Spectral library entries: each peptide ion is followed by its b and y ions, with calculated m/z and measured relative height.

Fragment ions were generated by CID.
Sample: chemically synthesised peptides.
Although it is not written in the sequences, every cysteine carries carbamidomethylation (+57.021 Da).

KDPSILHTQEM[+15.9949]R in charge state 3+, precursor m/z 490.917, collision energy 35
175.119 (1%) [y1]
226.102 (12%) [y3^2]
244.129 (7%) [b2]
271.153 (1%) [b5^2]
322.154 (9%) [y2]
327.695 (1%) [b6^2]
340.655 (1%) [y5^2]
341.182 (1%) [b3]
396.224 (4%) [b7^2]
409.185 (5%) [y6^2]
428.214 (1%) [b4]
446.748 (4%) [b8^2]
451.197 (2%) [y3]
465.727 (4%) [y7^2]
510.777 (1%) [b9^2]
522.269 (2%) [y8^2]
541.298 (1%) [b5]
575.299 (7%) [b10^2]
579.255 (3%) [y4]
614.311 (100%) [y10^2]
648.816 (1%) [b11^2]
654.382 (5%) [b6]
671.825 (47%) [y11^2]
680.303 (12%) [y5]
791.441 (1%) [b7]
817.362 (4%) [y6]
892.489 (1%) [b8]
930.446 (2%) [y7]

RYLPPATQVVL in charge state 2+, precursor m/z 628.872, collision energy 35
231.170 (3%) [y2]
314.184 (1%) [b5^2]
320.172 (1%) [b2]
330.239 (1%) [y3]
400.227 (1%) [b7^2]
433.256 (23%) [b3]
458.297 (1%) [y4]
464.256 (3%) [b8^2]
513.790 (45%) [b9^2]
530.309 (1%) [b4]
559.345 (2%) [y5]
563.324 (100%) [b10^2]
698.398 (2%) [b6]
727.435 (1%) [y7]
799.446 (2%) [b7]
824.488 (19%) [y8]
927.505 (3%) [b8]
937.572 (1%) [y9]
1026.573 (9%) [b9]
1125.641 (1%) [b10]

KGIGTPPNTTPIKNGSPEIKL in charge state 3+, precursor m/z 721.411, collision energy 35
229.142 (1%) [b5^2]
260.197 (13%) [y2]
277.668 (1%) [b6^2]
299.208 (3%) [b3]
300.192 (1%) [y5^2]
326.195 (2%) [b7^2]
356.229 (3%) [b4]
372.219 (1%) [y7^2]
373.281 (18%) [y3]
383.216 (2%) [b8^2]
429.240 (1%) [y8^2]
433.740 (3%) [b9^2]
457.277 (26%) [b5]
484.264 (3%) [b10^2]
493.287 (6%) [y9^2]
502.324 (1%) [y4]
532.790 (5%) [b11^2]
549.830 (1%) [y10^2]
554.330 (3%) [b6]
589.332 (2%) [b12^2]
598.356 (27%) [y11^2]
599.376 (16%) [y5]
648.880 (5%) [y12^2]
651.382 (3%) [b7]
653.380 (3%) [b13^2]
686.408 (3%) [y6]
699.404 (6%) [y13^2]
710.401 (10%) [b14^2]
743.430 (4%) [y7]
756.425 (2%) [y14^2]
765.425 (6%) [b8]
782.428 (13%) [b16^2]
853.478 (55%) [y16^2]
857.473 (20%) [y8]
866.473 (8%) [b9]
895.476 (77%) [b18^2]
904.002 (2%) [y17^2]
932.512 (22%) [y18^2]
952.018 (100%) [b19^2]
967.521 (34%) [b10]
985.568 (6%) [y9]
989.054 (8%) [y19^2]
1016.065 (5%) [b20^2]
1017.565 (51%) [y20^2]
1064.573 (7%) [b11]
1098.652 (1%) [y10]
1177.658 (12%) [b12]
1195.704 (17%) [y11]
1296.752 (1%) [y12]
1305.753 (1%) [b13]
1397.800 (1%) [y13]
1419.795 (1%) [b14]
1476.817 (1%) [b15]
1563.849 (1%) [b16]
1608.896 (1%) [y15]

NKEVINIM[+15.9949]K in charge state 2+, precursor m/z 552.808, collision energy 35
236.132 (1%) [b4^2]
243.145 (9%) [b2]
261.141 (1%) [y4^2]
294.148 (5%) [y2]
367.217 (3%) [y6^2]
372.188 (13%) [b3]
406.237 (2%) [b7^2]
407.232 (5%) [y3]
471.256 (11%) [b4]
479.755 (3%) [b8^2]
495.786 (16%) [y8^2]
521.275 (100%) [y4]
584.340 (9%) [b5]
634.359 (20%) [y5]
698.383 (3%) [b6]
733.428 (33%) [y6]
811.467 (5%) [b7]
862.470 (48%) [y7]
958.503 (18%) [b8]
990.565 (1%) [y8]

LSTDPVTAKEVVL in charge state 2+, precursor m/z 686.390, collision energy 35
201.123 (2%) [b2]
231.170 (13%) [y2]
302.171 (1%) [b3]
330.239 (1%) [y3]
417.198 (25%) [b4]
457.253 (4%) [b9^2]
459.281 (1%) [y4]
478.295 (8%) [y9^2]
514.251 (5%) [b5]
521.774 (4%) [b10^2]
535.808 (1%) [y10^2]
571.309 (45%) [b11^2]
586.332 (5%) [y11^2]
587.376 (12%) [y5]
613.319 (29%) [b6]
620.843 (100%) [b12^2]
629.848 (9%) [y12^2]
658.413 (10%) [y6]
714.367 (15%) [b7]
759.461 (15%) [y7]
785.404 (25%) [b8]
858.529 (3%) [y8]
913.499 (4%) [b9]
955.582 (64%) [y9]
1042.542 (9%) [b10]
1070.609 (6%) [y10]
1141.610 (74%) [b11]
1171.657 (4%) [y11]
1240.678 (7%) [b12]
1258.689 (1%) [y12]

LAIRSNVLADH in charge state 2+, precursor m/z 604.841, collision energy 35
185.128 (1%) [b2]
271.104 (19%) [y2]
271.176 (19%) [b5^2]
298.213 (1%) [b3]
328.198 (1%) [b6^2]
342.141 (16%) [y3]
378.188 (1%) [y7^2]
434.274 (1%) [b8^2]
454.314 (6%) [b4]
455.225 (14%) [y4]
456.238 (7%) [y8^2]
512.780 (9%) [y9^2]
527.306 (5%) [b10^2]
541.346 (6%) [b5]
548.299 (9%) [y10^2]
554.293 (6%) [y5]
655.389 (7%) [b6]
668.336 (3%) [y6]
754.457 (25%) [b7]
755.368 (16%) [y7]
867.541 (37%) [b8]
911.469 (3%) [y8]
938.578 (49%) [b9]
1024.553 (2%) [y9]
1053.605 (100%) [b10]
1095.591 (1%) [y10]

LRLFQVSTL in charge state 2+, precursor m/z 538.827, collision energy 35
233.150 (28%) [y2]
270.192 (7%) [b2]
320.182 (31%) [y3]
379.240 (6%) [b6^2]
383.277 (7%) [b3]
419.250 (15%) [y4]
422.756 (5%) [b7^2]
473.279 (38%) [b8^2]
482.285 (1%) [y8^2]
530.345 (50%) [b4]
547.309 (5%) [y5]
658.404 (31%) [b5]
694.377 (3%) [y6]
757.472 (100%) [b6]
807.461 (10%) [y7]
844.504 (47%) [b7]
945.552 (18%) [b8]
963.562 (1%) [y8]

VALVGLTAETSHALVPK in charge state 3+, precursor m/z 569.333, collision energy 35
171.113 (3%) [b2]
172.121 (1%) [y3^2]
244.166 (2%) [y2]
284.197 (9%) [b3]
332.711 (1%) [y6^2]
343.234 (1%) [y3]
376.227 (1%) [y7^2]
383.265 (6%) [b4]
426.751 (1%) [y8^2]
440.287 (1%) [b5]
456.318 (1%) [y4]
491.272 (1%) [y9^2]
526.790 (4%) [y10^2]
527.355 (4%) [y5]
553.371 (2%) [b6]
577.314 (3%) [y11^2]
590.322 (1%) [b12^2]
625.841 (1%) [b13^2]
633.856 (8%) [y12^2]
654.419 (1%) [b7]
662.367 (80%) [y13^2]
664.414 (1%) [y6]
682.383 (1%) [b14^2]
711.901 (45%) [y14^2]
725.456 (1%) [b8]
731.917 (1%) [b15^2]
751.446 (1%) [y7]
768.443 (100%) [y15^2]
780.443 (1%) [b16^2]
803.962 (16%) [y16^2]
852.494 (1%) [y8]
854.498 (1%) [b9]
955.546 (1%) [b10]
981.536 (1%) [y9]
1042.578 (1%) [b11]
1052.573 (1%) [y10]
1153.621 (1%) [y11]
1179.637 (1%) [b12]
1250.674 (1%) [b13]
1323.727 (1%) [y13]
1363.758 (1%) [b14]

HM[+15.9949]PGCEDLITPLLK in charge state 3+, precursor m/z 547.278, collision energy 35
187.144 (1%) [y3^2]
191.581 (1%) [b3^2]
220.092 (1%) [b4^2]
235.670 (1%) [y4^2]
260.197 (1%) [y2]
285.102 (1%) [b2]
286.194 (1%) [y5^2]
300.107 (1%) [b5^2]
342.736 (4%) [y6^2]
364.628 (4%) [b6^2]
373.281 (1%) [y3]
382.154 (1%) [b3]
399.278 (8%) [y7^2]
422.142 (12%) [b7^2]
439.176 (2%) [b4]
456.792 (5%) [y8^2]
470.334 (18%) [y4]
478.684 (93%) [b8^2]
521.313 (4%) [y9^2]
535.226 (100%) [b9^2]
571.381 (81%) [y5]
585.750 (28%) [b10^2]
599.206 (4%) [b5]
601.328 (4%) [y10^2]
634.276 (1%) [b11^2]
678.366 (1%) [y12^2]
684.465 (72%) [y6]
690.818 (3%) [b12^2]
728.249 (3%) [b6]
747.360 (15%) [b13^2]
751.883 (7%) [y13^2]
797.549 (5%) [y7]
843.276 (18%) [b7]
912.576 (3%) [y8]
956.360 (14%) [b8]
1041.619 (1%) [y9]
1069.444 (1%) [b9]
1170.492 (1%) [b10]